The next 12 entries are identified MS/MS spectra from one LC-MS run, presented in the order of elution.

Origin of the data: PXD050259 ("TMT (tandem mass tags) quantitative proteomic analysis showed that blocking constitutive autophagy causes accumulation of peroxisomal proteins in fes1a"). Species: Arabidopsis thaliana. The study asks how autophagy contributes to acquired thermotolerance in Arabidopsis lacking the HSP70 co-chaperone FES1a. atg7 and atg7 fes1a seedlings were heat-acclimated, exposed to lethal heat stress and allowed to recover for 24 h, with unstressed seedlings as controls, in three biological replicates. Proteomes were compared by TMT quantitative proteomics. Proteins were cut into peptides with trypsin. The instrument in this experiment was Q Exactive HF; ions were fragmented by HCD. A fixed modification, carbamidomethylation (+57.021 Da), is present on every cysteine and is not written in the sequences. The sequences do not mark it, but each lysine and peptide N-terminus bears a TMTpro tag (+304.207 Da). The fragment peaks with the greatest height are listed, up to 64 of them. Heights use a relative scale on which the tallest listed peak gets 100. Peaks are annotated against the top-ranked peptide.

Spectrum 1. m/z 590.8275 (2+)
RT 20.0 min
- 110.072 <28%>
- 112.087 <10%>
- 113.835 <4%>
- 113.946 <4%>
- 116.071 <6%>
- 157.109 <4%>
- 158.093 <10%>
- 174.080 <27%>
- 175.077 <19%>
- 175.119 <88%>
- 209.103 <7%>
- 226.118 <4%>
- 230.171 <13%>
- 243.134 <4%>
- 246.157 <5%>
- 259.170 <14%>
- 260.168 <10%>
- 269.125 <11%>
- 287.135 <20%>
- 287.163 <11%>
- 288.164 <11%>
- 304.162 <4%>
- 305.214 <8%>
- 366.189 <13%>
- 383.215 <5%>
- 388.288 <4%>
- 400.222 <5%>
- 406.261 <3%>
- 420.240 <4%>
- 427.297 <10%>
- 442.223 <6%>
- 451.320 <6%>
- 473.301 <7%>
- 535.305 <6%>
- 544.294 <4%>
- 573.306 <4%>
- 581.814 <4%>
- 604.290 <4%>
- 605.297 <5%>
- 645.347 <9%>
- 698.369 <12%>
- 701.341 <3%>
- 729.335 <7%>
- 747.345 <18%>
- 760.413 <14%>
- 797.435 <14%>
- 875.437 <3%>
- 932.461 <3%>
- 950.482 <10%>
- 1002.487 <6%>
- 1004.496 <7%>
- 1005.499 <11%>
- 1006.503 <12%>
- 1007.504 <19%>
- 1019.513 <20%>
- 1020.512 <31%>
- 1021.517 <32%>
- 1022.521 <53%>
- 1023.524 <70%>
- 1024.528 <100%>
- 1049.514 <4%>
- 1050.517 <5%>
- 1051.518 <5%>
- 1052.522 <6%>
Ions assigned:
175.12  y1
246.16  y2
383.22  y3
645.35  y5
406.26  b1
535.31  b2
698.37  b3
797.44  b4
157.11  y1-H2O
158.09  y1-NH3
366.19  y3-NH3
581.81  prec-NH3^2
110.07  immonium H
112.09  immonium R-NH3
305.21  intact tag
Proposed peptide: TEYVHAR at M+1
Assignment confidence: near certain, 99%
Other possibilities: nothing close
Molecular formula: C46[13C]7H83N13[15N]2O15 | Precursor neutral mass: 1179.640 Da (M+1 peak)

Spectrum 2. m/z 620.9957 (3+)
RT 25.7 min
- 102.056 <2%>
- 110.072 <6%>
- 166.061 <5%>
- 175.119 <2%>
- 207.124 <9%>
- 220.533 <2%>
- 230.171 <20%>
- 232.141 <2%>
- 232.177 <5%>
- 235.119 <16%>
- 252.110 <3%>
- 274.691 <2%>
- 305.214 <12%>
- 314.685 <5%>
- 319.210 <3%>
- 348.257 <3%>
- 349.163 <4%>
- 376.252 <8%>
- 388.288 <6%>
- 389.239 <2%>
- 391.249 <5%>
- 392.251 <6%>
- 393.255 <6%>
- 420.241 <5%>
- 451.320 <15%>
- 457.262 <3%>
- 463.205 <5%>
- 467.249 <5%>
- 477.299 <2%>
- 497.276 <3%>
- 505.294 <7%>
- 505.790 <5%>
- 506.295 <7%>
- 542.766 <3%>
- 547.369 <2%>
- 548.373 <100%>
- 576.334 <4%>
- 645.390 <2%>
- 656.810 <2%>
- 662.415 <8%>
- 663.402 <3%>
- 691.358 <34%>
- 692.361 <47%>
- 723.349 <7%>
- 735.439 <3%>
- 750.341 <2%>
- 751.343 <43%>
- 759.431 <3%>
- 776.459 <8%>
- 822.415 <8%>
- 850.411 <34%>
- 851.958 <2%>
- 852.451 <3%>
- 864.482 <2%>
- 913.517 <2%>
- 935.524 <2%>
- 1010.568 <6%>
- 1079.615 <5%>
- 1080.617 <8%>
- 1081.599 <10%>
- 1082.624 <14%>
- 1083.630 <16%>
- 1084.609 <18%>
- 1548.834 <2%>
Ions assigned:
451.32  y1
548.37  y2
274.69  y2^2
662.42  y3
776.46  y4
913.52  y5
457.26  y5^2
1010.57  y6
505.79  y6^2
420.24  b1
751.34  b4
850.41  b5
542.77  b7^2
656.81  b9^2
645.39  y3-NH3
759.43  y4-NH3
497.28  y6-NH3^2
392.25  a1
723.35  a4
822.42  a5
207.12  internal PH-CO
235.12  internal PH
252.11  internal HN
349.16  internal PHN
463.21  internal PHNN
102.06  immonium E
110.07  immonium H
305.21  intact tag
506.30  y6^2+i
Proposed peptide: DSDEVPHNNPK at M+1
Assignment confidence: near certain, 99%
Other possibilities: nothing close
Molecular formula: C67[13C]14H128N18[15N]4O27 | Precursor neutral mass: 1859.965 Da (M+1 peak)

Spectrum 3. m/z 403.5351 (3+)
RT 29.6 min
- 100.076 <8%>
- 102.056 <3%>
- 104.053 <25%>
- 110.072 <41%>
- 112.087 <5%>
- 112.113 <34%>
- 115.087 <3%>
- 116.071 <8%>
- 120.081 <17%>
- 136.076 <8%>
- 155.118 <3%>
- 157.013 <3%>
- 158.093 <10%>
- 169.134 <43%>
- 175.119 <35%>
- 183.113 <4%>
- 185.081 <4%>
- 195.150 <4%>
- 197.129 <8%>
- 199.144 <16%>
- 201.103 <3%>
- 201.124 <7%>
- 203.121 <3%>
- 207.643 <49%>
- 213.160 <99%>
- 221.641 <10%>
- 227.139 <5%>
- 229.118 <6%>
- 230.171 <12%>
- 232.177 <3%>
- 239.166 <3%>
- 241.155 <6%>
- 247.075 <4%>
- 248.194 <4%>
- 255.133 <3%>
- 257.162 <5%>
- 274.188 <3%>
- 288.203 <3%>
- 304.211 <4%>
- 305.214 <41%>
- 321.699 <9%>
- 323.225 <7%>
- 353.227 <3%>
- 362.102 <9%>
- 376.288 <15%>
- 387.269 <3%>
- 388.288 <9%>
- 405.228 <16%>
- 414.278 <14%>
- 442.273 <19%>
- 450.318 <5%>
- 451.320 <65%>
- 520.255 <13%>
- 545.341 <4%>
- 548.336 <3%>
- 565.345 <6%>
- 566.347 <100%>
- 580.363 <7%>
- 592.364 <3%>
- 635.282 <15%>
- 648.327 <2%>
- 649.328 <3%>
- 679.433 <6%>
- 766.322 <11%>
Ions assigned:
175.12  y1
274.19  y2
405.23  y3
520.26  y4
635.28  y5
766.32  y6
442.27  b1
221.64  b1^2
158.09  y1-NH3
257.16  y2-NH3
414.28  a1
362.10  internal MDD
104.05  immonium M
110.07  immonium H
112.09  immonium R-NH3
305.21  intact tag
Proposed peptide: HMDDMVR at M+1
Assignment confidence: near certain, 99%
Other possibilities: nothing close
Molecular formula: C43[13C]7H83N13[15N]2O15S2 | Precursor neutral mass: 1207.583 Da (M+1 peak)

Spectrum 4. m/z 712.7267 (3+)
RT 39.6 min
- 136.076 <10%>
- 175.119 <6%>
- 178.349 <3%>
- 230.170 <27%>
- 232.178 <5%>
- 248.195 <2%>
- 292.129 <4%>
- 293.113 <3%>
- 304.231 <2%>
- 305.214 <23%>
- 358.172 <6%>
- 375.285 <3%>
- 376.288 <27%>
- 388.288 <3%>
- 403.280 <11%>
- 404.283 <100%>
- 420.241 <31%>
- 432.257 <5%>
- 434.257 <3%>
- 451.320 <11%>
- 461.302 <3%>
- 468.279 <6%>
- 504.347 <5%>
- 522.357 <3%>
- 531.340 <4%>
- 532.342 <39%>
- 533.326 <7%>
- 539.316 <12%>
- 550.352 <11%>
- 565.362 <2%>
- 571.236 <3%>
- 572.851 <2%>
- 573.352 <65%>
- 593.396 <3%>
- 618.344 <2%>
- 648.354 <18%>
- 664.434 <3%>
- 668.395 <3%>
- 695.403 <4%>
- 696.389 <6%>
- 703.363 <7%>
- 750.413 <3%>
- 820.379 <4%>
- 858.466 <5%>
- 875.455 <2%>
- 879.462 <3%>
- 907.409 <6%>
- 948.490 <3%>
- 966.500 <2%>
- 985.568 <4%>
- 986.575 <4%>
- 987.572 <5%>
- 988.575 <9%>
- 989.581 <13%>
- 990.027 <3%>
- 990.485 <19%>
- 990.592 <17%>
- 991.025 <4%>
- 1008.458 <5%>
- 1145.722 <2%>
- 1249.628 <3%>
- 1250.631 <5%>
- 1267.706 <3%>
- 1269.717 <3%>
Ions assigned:
451.32  y1
522.36  y2
593.40  y3
664.43  y4
573.35  y8^2
858.47  y13^2
420.24  b1
618.34  b3
504.35  y2-H2O
750.41  y11-H2O^2
571.24  internal PTQED
305.21  intact tag
Proposed peptide: DPTQEDPREVAAAK at M+1
Assignment confidence: near certain, 99%
Other possibilities: nothing close
Molecular formula: C79[13C]14H153N21[15N]4O31 | Precursor neutral mass: 2135.158 Da (M+1 peak)

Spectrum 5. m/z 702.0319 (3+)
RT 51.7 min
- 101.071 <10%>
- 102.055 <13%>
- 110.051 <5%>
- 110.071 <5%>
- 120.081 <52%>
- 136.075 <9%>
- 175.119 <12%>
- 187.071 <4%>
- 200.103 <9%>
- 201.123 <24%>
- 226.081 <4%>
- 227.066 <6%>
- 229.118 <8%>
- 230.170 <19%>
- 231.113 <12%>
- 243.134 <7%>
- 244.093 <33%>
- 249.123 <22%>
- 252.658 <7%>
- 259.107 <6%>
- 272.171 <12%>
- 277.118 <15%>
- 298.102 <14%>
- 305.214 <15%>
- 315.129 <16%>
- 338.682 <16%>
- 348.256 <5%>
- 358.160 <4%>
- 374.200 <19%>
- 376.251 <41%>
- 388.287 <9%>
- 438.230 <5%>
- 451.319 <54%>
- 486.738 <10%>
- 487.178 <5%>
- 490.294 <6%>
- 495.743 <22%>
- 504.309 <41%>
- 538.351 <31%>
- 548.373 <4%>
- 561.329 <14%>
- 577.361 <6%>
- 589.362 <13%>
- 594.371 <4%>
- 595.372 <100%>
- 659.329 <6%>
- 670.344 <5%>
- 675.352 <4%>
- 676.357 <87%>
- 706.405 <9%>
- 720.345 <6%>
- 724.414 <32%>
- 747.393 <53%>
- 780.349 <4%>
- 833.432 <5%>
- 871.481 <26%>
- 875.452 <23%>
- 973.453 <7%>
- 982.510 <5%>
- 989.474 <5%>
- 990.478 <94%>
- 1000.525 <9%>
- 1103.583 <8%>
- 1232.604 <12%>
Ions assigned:
451.32  y1
538.35  y2
595.37  y3
724.41  y4
871.48  y5
1000.53  y6
376.25  b1
504.31  b2
561.33  b3
676.36  b4
747.39  b5
875.45  b6
990.48  b7
1232.60  b9
577.36  y3-H2O
706.41  y4-H2O
982.51  y6-H2O
659.33  b4-NH3
973.45  b7-NH3
348.26  a1
187.07  internal DA
200.10  internal AQ
201.12  internal DI-CO
229.12  internal DI
243.13  internal IE
244.09  internal QD
249.12  internal EF-CO
259.11  internal EF-H2O
277.12  internal EF
315.13  internal DAQ
358.16  internal DIE
101.07  immonium Q
102.06  immonium E
120.08  immonium F
305.21  intact tag
Proposed peptide: AQGDAQDIEFEGSK at M+1
Assignment confidence: near certain, 99%
Other possibilities: nothing close
Molecular formula: C78[13C]14H145N19[15N]4O32 | Precursor neutral mass: 2103.074 Da (M+1 peak)

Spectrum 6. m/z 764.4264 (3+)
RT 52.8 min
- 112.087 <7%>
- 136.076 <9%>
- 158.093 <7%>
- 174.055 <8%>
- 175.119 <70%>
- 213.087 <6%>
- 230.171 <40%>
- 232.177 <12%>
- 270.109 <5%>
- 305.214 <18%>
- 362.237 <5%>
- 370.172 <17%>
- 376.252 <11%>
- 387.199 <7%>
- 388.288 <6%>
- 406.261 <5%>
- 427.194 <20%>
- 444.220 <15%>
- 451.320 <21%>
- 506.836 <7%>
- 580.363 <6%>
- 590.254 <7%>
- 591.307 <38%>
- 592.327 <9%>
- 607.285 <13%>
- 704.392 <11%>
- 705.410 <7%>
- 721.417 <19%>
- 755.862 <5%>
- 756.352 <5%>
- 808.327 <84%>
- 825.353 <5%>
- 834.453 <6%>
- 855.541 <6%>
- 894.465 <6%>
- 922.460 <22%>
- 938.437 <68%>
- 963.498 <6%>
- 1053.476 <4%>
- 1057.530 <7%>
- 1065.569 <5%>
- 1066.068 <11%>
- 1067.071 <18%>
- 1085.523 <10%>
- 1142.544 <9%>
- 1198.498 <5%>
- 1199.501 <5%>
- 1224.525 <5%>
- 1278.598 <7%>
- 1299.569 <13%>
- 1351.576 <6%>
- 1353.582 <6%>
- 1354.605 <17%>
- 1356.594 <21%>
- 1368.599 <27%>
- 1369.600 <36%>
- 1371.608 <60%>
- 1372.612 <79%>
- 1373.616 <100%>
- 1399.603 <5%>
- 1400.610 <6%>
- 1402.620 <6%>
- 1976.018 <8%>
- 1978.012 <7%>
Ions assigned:
451.32  y1
580.36  y2
506.84  y3^2
376.25  b1
592.33  b3
705.41  b4
834.45  b5
963.50  b6
1278.60  b9
305.21  intact tag
Proposed peptide: ASELEEEADKEK at M+1
Assignment confidence: very likely, 90%
Other possibilities: nothing close
Molecular formula: C80[13C]21H167N17[15N]6O35 | Precursor neutral mass: 2290.257 Da (M+1 peak)

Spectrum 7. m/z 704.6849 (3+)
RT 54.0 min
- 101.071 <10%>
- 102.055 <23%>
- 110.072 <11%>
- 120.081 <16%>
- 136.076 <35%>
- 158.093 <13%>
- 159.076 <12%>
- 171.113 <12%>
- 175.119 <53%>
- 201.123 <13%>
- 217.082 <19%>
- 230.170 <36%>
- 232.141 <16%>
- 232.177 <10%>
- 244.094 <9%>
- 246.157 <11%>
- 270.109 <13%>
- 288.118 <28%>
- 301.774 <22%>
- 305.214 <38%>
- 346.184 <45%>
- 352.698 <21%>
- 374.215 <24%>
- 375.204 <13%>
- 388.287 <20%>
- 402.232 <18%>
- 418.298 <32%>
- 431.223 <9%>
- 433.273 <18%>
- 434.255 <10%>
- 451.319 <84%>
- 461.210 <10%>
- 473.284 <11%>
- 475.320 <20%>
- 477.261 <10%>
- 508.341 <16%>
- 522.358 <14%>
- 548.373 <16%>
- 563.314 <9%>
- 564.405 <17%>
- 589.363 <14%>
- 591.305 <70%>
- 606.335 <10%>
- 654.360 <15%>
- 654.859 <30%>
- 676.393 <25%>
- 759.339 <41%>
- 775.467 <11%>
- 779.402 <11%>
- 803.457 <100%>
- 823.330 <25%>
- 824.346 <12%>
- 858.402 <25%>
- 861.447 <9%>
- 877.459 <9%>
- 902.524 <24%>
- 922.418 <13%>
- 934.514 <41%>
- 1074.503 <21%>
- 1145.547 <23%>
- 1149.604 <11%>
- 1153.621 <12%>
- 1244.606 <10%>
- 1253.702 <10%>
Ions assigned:
175.12  y1
346.18  y3
461.21  y4
823.33  y7
418.30  b1
475.32  b2
589.36  b3
803.46  b5
902.52  b6
158.09  y1-NH3
759.34  y7-CH4SO
858.40  y8-CH4SO
775.47  a5
270.11  internal ASE-H2O
288.12  internal ASE
101.07  immonium Q
102.06  immonium E
305.21  intact tag
Proposed peptide: LGNDVVASEVSM(ox)QDGNR at M+1
Assignment confidence: near certain, 99%
Other possibilities: nothing close
Molecular formula: C79[13C]7H144N24[15N]2O33S | Precursor neutral mass: 2111.033 Da (M+1 peak)

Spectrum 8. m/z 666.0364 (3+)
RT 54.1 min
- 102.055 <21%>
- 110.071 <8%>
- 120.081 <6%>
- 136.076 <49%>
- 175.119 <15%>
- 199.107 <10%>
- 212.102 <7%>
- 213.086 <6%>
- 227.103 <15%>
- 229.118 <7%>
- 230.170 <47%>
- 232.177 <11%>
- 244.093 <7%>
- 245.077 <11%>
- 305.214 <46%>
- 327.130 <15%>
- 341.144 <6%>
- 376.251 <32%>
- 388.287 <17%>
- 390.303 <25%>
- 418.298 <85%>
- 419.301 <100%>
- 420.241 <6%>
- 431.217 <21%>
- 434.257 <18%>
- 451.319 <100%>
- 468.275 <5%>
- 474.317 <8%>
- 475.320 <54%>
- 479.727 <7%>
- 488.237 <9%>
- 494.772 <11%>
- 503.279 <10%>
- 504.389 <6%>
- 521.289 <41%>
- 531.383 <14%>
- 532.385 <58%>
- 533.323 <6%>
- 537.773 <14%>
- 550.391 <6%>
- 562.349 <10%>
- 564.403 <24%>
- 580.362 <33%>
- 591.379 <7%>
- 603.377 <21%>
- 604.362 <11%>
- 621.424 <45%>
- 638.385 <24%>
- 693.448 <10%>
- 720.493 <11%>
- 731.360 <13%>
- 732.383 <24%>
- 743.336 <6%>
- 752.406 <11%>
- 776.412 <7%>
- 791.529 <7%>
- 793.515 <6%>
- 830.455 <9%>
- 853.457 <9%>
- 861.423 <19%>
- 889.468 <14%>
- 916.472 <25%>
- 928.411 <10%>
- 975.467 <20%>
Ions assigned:
451.32  y1
564.40  y2
621.42  y3
720.49  y4
791.53  y5
434.26  b1
521.29  b2
732.38  b4
861.42  b5
975.47  b6
503.28  b2-H2O
341.14  internal PNE
102.06  immonium E
305.21  intact tag
Proposed peptide: ESPNENVEAVGLK at M+2
Assignment confidence: very likely, 90%
Other possibilities: nothing close
Molecular formula: C74[13C]14H146N18[15N]4O29 | Precursor neutral mass: 1995.087 Da (M+2 peak)

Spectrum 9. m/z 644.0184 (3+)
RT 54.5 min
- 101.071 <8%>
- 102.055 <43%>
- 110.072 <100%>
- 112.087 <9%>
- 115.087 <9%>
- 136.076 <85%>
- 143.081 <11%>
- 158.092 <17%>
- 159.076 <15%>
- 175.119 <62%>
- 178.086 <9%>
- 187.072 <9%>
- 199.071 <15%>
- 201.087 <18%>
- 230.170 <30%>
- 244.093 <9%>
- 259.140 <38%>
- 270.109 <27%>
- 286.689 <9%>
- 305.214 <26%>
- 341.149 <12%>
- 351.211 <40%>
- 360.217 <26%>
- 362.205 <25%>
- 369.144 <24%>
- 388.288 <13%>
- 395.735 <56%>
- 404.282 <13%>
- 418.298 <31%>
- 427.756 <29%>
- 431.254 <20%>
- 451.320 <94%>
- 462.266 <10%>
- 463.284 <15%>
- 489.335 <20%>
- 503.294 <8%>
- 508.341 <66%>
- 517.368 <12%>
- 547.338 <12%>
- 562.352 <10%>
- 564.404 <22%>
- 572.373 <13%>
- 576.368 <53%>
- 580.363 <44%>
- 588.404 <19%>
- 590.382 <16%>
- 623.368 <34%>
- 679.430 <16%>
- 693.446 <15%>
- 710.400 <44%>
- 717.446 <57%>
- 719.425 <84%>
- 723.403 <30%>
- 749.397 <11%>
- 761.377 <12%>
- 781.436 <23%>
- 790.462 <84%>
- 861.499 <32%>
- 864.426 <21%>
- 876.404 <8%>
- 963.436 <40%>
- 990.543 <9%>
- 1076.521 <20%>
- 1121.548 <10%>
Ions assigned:
451.32  y1
508.34  y2
623.37  y3
710.40  y4
781.44  y5
418.30  b1
489.34  b2
590.38  b3
719.43  b4
790.46  b5
861.50  b6
990.54  b7
572.37  b3-H2O
102.06  immonium E
305.21  intact tag
Proposed peptide: LATEAAESAASDGK at M+1
Assignment confidence: near certain, 99%
Other possibilities: nothing close
Molecular formula: C69[13C]14H139N17[15N]4O30 | Precursor neutral mass: 1929.033 Da (M+1 peak)

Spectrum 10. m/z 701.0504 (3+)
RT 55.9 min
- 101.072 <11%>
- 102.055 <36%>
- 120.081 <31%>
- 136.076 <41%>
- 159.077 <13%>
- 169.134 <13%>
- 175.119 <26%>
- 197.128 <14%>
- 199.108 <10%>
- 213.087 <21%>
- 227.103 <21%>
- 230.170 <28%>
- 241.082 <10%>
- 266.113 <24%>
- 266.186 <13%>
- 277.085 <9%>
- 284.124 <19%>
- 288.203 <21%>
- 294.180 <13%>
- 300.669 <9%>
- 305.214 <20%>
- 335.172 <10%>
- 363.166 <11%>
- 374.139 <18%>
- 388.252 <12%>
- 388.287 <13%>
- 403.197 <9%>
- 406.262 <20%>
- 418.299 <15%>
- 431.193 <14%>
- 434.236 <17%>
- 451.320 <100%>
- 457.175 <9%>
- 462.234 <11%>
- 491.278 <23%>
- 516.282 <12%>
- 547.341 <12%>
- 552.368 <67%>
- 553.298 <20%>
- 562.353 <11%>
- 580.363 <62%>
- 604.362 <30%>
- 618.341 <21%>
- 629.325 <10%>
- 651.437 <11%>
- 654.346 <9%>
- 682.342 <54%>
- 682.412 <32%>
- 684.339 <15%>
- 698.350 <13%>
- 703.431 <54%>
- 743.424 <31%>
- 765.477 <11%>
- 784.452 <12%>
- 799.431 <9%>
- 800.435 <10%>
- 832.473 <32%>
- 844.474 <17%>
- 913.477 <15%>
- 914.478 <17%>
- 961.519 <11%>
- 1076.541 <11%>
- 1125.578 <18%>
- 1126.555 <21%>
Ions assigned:
451.32  y1
552.37  y2
651.44  y3
765.48  y4
418.30  b1
547.34  b2
604.36  b3
703.43  b4
832.47  b5
961.52  b6
1076.54  b7
102.06  immonium E
305.21  intact tag
Proposed peptide: LEGVEEDTSANVTK at M+1
Assignment confidence: near certain, 99%
Other possibilities: nothing close
Molecular formula: C77[13C]14H152N18[15N]4O33 | Precursor neutral mass: 2100.129 Da (M+1 peak)

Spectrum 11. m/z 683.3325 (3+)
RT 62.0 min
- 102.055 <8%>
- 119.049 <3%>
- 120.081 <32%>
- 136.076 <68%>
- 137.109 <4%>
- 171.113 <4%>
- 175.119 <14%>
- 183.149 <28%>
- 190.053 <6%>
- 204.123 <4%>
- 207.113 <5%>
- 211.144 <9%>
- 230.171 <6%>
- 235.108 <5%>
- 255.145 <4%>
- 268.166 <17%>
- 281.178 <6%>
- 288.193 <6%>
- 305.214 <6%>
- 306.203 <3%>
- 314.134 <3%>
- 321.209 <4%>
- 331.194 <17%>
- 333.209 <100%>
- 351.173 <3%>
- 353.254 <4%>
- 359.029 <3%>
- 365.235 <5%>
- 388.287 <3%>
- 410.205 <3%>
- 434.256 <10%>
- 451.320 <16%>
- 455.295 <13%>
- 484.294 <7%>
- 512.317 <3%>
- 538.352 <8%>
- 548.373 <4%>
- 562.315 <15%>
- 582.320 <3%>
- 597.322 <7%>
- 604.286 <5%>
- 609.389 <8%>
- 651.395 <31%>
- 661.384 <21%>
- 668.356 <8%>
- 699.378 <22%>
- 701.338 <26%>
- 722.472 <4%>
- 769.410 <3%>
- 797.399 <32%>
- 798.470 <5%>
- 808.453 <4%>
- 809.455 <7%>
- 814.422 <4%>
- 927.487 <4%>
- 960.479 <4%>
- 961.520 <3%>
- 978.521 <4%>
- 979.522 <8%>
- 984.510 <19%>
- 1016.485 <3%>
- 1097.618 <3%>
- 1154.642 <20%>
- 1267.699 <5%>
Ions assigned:
175.12  y1
604.29  y5
701.34  y6
351.17  y6^2
814.42  y7
1016.49  y9
434.26  b1
597.32  b2
668.36  b3
797.40  b4
255.15  y2-NH3
102.06  immonium E
136.08  immonium Y
305.21  intact tag
Proposed peptide: EYAEYASDLPTACPR at M+1
Assignment confidence: near certain, 99%
Other possibilities: nothing close
Molecular formula: C83[13C]7H136N20[15N]2O30S | Precursor neutral mass: 2046.976 Da (M+1 peak)

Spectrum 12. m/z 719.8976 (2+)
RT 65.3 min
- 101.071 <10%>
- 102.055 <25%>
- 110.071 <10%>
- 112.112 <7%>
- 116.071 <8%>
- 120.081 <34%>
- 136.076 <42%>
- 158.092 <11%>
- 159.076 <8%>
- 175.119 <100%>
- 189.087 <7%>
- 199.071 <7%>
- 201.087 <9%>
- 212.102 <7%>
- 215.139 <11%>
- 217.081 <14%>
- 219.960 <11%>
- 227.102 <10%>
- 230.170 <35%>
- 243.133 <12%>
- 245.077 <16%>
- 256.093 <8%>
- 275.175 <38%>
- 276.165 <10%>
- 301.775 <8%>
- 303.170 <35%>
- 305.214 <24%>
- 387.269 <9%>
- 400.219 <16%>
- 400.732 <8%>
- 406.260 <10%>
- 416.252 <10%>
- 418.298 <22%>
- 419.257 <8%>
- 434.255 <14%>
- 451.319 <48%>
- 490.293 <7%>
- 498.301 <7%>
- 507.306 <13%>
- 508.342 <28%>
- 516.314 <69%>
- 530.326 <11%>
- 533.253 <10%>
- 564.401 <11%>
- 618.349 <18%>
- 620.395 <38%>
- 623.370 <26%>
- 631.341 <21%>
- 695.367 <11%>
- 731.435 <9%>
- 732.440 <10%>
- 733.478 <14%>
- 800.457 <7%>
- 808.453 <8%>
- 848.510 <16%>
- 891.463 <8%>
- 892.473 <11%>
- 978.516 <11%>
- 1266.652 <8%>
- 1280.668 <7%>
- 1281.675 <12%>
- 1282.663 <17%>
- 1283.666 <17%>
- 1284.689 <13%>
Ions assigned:
175.12  y1
387.27  y3
516.31  y4
631.34  y5
434.26  b1
695.37  b3
808.45  b4
158.09  y1-NH3
498.30  y4-H2O
406.26  a1
102.06  immonium E
120.08  immonium F
305.21  intact tag
Proposed peptide: ENFIN(deam)ELVR
Assignment confidence: near certain, 99%
Other possibilities: nothing close
Molecular formula: C58[13C]7H104N14[15N]2O20 | Error: +1.3 ppm | Precursor neutral mass: 1437.781 Da